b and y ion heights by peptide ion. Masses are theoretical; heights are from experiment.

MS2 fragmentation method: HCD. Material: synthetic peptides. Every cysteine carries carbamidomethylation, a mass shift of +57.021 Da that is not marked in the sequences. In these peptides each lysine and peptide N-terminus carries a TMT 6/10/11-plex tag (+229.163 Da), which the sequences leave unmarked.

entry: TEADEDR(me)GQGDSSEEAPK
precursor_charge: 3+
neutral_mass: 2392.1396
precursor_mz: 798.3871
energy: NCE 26
x: [331.2179, 473.3285, 530.7590, 544.3656, 646.3245, 673.4082, 709.3233, 752.3837, 775.3671, 809.8972, 860.8766, 874.4185, 890.3940, 925.3979, 960.9164, 967.4504, 976.5148, 1031.9718]
height: [40, 190, 60, 110, 190, 60, 999, 400, 120, 290, 140, 370, 150, 160, 190, 50, 320, 60]
ion: ["b1", "y2", "b7 2+", "y3", "b4", "y4", "b11 2+", "y12 2+", "b5", "y13 2+", "b14 2+", "y14 2+", "b6", "b15 2+", "b16 2+", "y16 2+", "y7", "y17 2+"]

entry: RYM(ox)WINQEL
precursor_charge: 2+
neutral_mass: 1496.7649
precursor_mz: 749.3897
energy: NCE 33
x: [132.1019, 261.1445, 386.2713, 389.2031, 441.7283, 498.2704, 503.2460, 549.3347, 555.2918, 619.3211, 683.8424, 696.3701, 802.4094, 882.4493, 995.5334, 1109.5763, 1237.6349]
height: [145, 43, 188, 101, 116, 174, 130, 43, 405, 666, 999, 101, 58, 87, 130, 174, 72]
ion: ["y1", "y2", "b1", "y3", "b4 2+", "b5 2+", "y4", "b2", "b6 2+", "b7 2+", "b8 2+", "b3", "y6", "b4", "b5", "b6", "b7"]

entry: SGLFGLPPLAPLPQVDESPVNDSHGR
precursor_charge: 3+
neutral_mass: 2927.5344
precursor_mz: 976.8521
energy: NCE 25
x: [175.1190, 232.1404, 369.1993, 441.2148, 456.2314, 484.7309, 487.3078, 549.2521, 571.2583, 606.7656, 634.3762, 656.2998, 685.3012, 691.3976, 720.3291, 768.8555, 804.4817, 825.3975, 873.9239, 881.4224, 901.5345, 909.4424, 968.4544, 1063.0372, 1097.4971, 1111.6713, 1182.7084, 1212.5239, 1311.5924, 1392.8452, 1439.6510, 1536.7037, 1649.7878, 1746.8406]
height: [10, 40, 20, 40, 70, 20, 20, 30, 20, 10, 30, 60, 40, 90, 10, 929, 999, 20, 390, 160, 20, 80, 90, 180, 70, 110, 410, 130, 70, 210, 20, 270, 10, 80]
ion: ["y1", "y2", "y3", "y8 2+", "y4", "y9 2+", "b3", "y10 2+", "y5", "y11 2+", "b4", "y12 2+", "y6", "b5", "y13 2+", "y14 2+", "b6", "y15 2+", "y16 2+", "y8", "b7", "y17 2+", "y9", "y20 2+", "y10", "b9", "b10", "y11", "y12", "b12", "y13", "y14", "y15", "y16"]

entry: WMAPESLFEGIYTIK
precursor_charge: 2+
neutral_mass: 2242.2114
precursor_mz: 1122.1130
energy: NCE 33
x: [376.2757, 416.2495, 489.3598, 547.2900, 590.4075, 618.3271, 715.3799, 753.4708, 844.4225, 866.5549, 923.5764, 931.4545, 1044.5386, 1052.6189, 1191.6069, 1199.6874, 1312.7714, 1320.6495, 1377.6710, 1399.8035, 1490.7551, 1625.8988]
height: [819, 679, 240, 779, 280, 999, 20, 310, 130, 30, 220, 100, 240, 80, 40, 70, 20, 60, 30, 30, 30, 90]
ion: ["y1", "b1", "y2", "b2", "y3", "b3", "b4", "y4", "b5", "y5", "y6", "b6", "b7", "y7", "b8", "y8", "y9", "b9", "b10", "y10", "b11", "y12"]

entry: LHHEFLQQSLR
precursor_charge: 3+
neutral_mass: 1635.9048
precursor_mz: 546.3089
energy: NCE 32
x: [175.1190, 240.6602, 288.2030, 309.1897, 343.2543, 372.7218, 373.7110, 375.2350, 446.2560, 447.2452, 480.3132, 503.2936, 503.7872, 567.8165, 579.3067, 617.3721, 631.3522, 631.8458, 647.8362, 675.3618, 744.4363, 746.4147, 891.5047, 1006.5671, 1020.5472, 1157.6062]
height: [150, 20, 30, 430, 210, 10, 999, 100, 10, 460, 999, 200, 130, 70, 180, 130, 370, 30, 20, 10, 380, 90, 629, 20, 320, 20]
ion: ["y1", "b2 2+", "y2", "b3 2+", "b1", "y6 2+", "b4 2+", "y3", "y7 2+", "b5 2+", "b2", "y4", "b6 2+", "b7 2+", "y9 2+", "b3", "y5", "b8 2+", "y10 2+", "b9 2+", "y6", "b4", "y7", "b6", "y8", "y9"]

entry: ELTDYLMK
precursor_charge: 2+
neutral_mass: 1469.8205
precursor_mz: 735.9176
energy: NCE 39
x: [359.2128, 376.2757, 472.2969, 507.3162, 573.3445, 620.4003, 688.3715, 783.4636, 851.4348, 898.4905, 964.5189, 999.5382, 1095.5593, 1112.6223]
height: [739, 719, 350, 500, 150, 240, 999, 559, 340, 180, 410, 200, 250, 200]
ion: ["b1", "y1", "b2", "y2", "b3", "y3", "b4", "y4", "b5", "y5", "b6", "y6", "b7", "y7"]

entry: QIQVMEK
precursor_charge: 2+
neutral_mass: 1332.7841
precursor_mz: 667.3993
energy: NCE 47
x: [358.2288, 376.2757, 471.3128, 505.3183, 599.3714, 636.3588, 698.4398, 735.4272, 829.4803, 976.5699]
height: [999, 380, 320, 130, 519, 150, 90, 80, 20, 30]
ion: ["b1", "y1", "b2", "y2", "b3", "y3", "b4", "y4", "b5", "y6"]